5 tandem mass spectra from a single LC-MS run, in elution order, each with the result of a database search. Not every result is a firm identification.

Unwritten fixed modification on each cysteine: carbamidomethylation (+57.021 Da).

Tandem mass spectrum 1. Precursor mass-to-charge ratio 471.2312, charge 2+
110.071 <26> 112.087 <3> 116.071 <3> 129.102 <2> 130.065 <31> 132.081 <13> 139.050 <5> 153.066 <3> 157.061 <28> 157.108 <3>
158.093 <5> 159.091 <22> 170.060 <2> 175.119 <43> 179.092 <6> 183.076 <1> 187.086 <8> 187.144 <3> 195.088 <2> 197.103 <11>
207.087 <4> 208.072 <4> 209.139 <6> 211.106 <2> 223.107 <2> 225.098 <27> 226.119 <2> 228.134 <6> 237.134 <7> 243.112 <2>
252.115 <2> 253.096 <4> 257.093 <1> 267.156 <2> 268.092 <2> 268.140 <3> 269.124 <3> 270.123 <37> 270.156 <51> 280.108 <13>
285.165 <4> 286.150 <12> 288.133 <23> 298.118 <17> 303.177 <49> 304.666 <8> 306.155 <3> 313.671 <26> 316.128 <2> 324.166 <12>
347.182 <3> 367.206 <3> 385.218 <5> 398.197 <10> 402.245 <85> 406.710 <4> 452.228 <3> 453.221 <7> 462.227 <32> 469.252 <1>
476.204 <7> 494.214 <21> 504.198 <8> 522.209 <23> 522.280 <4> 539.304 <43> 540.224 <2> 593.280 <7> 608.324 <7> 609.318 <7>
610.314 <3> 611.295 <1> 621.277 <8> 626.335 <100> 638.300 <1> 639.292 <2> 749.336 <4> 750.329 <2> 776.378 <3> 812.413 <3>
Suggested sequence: EWSHVQR
Chance of being right: 99%
Formula: C41H60N14O12; Error: -3.9 ppm; Taxon: Homo sapiens
Assignments: 110.071 = immonium H; 112.087 = immonium R-NH3; 157.108 = y1-H2O; 158.093 = y1-NH3; 159.091 = immonium W; 175.119 = y1; 197.103 = internal SH-CO; 207.087 = internal SH-H2O; 209.139 = internal HV-CO; 225.098 = internal SH; 228.134 = internal VQ; 237.134 = internal HV; 270.156 = y4++; 285.165 = y2-H2O; 286.150 = y2-NH3; 288.133 = a2; 298.118 = b2-H2O; 303.177 = y2; 304.666 = y5-H2O++; 306.155 = internal SHV-H2O; 313.671 = y5++; 316.128 = b2; 324.166 = internal SHV; 385.218 = y3-NH3; 398.197 = y6-NH3++; 402.245 = y3; 406.710 = y6++; 462.227 = precursor-H2O++; 522.209 = b4-H2O; 522.280 = y4-NH3; 539.304 = y4; 540.224 = b4; 608.324 = y5-H2O; 611.295 = a5; 621.277 = b5-H2O; 626.335 = y5; 639.292 = b5; 749.336 = b6-H2O; 812.413 = y6

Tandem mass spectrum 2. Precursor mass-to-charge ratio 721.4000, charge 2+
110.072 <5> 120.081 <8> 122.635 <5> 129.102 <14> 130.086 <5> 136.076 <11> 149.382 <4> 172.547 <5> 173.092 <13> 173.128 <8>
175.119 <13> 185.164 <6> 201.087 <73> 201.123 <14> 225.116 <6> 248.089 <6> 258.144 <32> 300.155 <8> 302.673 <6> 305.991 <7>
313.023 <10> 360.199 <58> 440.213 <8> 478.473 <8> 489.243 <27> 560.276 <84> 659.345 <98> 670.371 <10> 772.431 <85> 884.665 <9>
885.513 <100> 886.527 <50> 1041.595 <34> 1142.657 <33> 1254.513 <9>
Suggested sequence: AEVTGVLLVAEGQR
Chance of being right: 99%
Formula: C62H108N18O21; Error: -5.7 ppm; Taxon: Homo sapiens
Assignments: 173.092 = a2; 173.128 = internal VT-CO; 175.119 = y1; 201.087 = b2; 201.123 = internal VT; 258.144 = internal VTG; 300.155 = b3; 360.199 = y3; 440.213 = b5-H2O; 489.243 = y4; 560.276 = y5; 659.345 = y6; 670.371 = b7; 772.431 = y7; 885.513 = y8; 1041.595 = y10; 1142.657 = y11

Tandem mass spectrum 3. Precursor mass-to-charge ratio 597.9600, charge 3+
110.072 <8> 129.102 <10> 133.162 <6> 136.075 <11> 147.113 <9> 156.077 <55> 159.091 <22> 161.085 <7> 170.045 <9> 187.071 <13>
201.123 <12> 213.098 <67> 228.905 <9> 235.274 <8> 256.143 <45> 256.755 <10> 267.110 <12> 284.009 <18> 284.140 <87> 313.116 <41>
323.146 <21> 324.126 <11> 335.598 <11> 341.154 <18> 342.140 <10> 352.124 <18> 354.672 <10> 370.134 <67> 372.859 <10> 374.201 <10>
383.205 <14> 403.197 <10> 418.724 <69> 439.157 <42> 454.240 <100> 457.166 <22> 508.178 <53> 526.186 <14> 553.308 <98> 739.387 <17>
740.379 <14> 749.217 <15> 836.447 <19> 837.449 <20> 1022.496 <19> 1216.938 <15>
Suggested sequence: (pyro)-QGSGGSSILGEPWVLQGH
Chance of being right: 99%
Formula: C79H118N22O26; Error: -0.3 ppm; Taxon: Homo sapiens
Assignments: 110.072 = immonium H; 156.077 = y1; 159.091 = immonium W; 187.071 = internal GE; 201.123 = internal SI; 213.098 = y2; 256.143 = internal PW-CO; 284.140 = internal PW; 313.116 = b4; 323.146 = y3-H2O; 324.126 = y3-NH3; 341.154 = y3; 342.140 = a5; 352.124 = b5-H2O; 370.134 = b5; 383.205 = internal PWV; 418.724 = y7++; 439.157 = b6-H2O; 454.240 = y4; 457.166 = b6; 526.186 = b7-H2O; 553.308 = y5; 739.387 = y6; 740.379 = y14++; 836.447 = y7; 837.449 = y7 iso1; 1022.496 = y9

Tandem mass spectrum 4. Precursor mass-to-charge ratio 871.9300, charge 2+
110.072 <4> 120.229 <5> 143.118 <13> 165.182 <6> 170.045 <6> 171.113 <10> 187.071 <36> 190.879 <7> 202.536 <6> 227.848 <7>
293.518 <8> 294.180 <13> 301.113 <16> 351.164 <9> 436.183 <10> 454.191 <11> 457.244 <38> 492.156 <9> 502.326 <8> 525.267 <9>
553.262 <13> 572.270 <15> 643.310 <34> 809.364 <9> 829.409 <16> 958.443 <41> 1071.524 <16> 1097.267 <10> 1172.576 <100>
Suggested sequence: GLGENVTIESVADYFK selected as M+1
Chance of being right: 60%
Also possible: GLGEN(deam)VTIESVADYFK (prob. 30%)
Taxon: Homo sapiens
Assignments (best match): 143.118 = a2; 171.113 = b2; 187.071 = internal GE; 294.180 = y2; 301.113 = internal GEN; 454.191 = b5-NH3; 457.244 = y3; 553.262 = b6-NH3; 572.270 = y4; 643.310 = y5; 829.409 = y7; 958.443 = y8; 1071.524 = y9; 1172.576 = y10

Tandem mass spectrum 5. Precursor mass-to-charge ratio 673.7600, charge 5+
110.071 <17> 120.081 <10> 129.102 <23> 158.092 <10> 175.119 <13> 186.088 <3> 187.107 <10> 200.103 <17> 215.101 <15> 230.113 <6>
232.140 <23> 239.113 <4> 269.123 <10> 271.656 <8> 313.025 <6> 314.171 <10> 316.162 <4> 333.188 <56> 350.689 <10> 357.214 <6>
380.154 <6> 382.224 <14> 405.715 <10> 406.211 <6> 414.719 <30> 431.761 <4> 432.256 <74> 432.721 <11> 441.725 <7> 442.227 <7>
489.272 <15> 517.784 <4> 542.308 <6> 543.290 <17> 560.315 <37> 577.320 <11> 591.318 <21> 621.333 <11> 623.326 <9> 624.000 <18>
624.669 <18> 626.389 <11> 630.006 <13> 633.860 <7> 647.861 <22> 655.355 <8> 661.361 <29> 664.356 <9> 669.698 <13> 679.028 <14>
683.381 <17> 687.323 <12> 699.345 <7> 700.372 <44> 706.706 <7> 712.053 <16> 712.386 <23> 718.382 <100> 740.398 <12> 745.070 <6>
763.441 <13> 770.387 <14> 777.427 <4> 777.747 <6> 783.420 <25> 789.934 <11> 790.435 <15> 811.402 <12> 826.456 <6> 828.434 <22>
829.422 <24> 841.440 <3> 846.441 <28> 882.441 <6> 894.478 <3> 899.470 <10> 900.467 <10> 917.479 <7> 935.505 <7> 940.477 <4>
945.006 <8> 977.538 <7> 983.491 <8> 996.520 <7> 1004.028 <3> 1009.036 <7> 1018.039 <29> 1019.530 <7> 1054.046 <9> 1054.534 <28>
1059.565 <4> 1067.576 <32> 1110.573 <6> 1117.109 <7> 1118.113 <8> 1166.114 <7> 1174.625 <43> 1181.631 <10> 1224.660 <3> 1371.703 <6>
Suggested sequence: KIDLGVHVDGFIANVAHTFVVDVAQGTQVTGR selected as M+1
Chance of being right: 90%
Formula: C150H239N43O45; Taxon: Homo sapiens
Assignments: 110.071 = immonium H; 120.081 = immonium F; 158.092 = y1-NH3; 175.119 = y1; 186.088 = internal AN; 187.107 = internal VD-CO; 200.103 = internal AQ; 215.101 = internal VD; 230.113 = internal TQ; 232.140 = y2; 239.113 = internal HT; 271.656 = y5-H2O++; 314.171 = internal VVD; 316.162 = y3-NH3; 333.188 = y3; 350.689 = y7-H2O++; 357.214 = b3; 382.224 = b7++; 414.719 = y8-H2O++; 431.761 = b8++; 432.256 = y4; 489.272 = b9++; 517.784 = b10++; 542.308 = y5-H2O; 543.290 = y5-NH3; 560.315 = y5; 591.318 = b11++; 626.389 = b6; 630.006 = b18+++; 647.861 = b12++; 661.361 = y6; 679.028 = b19+++; 683.381 = b13++; 700.372 = y7-H2O; 712.053 = b20+++; 712.386 = b20+++ iso1; 718.382 = y7; 740.398 = b14++; 745.070 = b21+++; 763.441 = b7; 783.420 = b22+++; 789.934 = b15++; 790.435 = b15++ iso1; 828.434 = y8-H2O; 829.422 = y8-NH3; 846.441 = y8; 899.470 = y9-H2O; 900.467 = y9-H2O iso1; 917.479 = y9; 935.505 = b27+++; 977.538 = b9; 1009.036 = b19-H2O++; 1018.039 = b19++; 1067.576 = b20++; 1117.109 = b21++; 1166.114 = b22-NH3++; 1174.625 = b22++; 1181.631 = b11

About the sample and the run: Sample: Homo sapiens. Fragmentation technique: HCD.